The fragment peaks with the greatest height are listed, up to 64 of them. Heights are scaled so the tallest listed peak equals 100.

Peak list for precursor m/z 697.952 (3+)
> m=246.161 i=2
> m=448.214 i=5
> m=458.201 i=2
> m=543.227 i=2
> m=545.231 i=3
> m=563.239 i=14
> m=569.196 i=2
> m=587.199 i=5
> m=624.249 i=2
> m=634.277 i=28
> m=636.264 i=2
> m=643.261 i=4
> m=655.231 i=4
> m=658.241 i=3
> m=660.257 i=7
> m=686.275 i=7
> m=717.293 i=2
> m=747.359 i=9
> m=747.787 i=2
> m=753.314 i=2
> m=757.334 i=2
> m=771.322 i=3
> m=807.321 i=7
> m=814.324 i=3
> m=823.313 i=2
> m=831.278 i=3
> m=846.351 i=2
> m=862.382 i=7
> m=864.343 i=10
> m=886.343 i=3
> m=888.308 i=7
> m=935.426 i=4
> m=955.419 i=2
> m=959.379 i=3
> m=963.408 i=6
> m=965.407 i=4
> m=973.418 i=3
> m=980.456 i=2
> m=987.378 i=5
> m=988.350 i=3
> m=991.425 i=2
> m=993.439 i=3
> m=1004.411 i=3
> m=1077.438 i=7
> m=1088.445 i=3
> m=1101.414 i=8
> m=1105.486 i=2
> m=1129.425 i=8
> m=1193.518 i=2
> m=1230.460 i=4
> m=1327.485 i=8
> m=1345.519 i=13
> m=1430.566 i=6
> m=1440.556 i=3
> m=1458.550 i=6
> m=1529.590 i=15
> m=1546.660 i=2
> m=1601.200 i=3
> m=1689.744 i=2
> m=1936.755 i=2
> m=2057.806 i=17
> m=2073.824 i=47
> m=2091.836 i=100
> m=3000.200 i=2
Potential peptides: unidentified

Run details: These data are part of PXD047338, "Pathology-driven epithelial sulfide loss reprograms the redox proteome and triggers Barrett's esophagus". Species: Homo sapiens. Recorded for this sample: material: esophageal biopsy. Digestion was done with trypsin. Run on timsTOF Pro 2.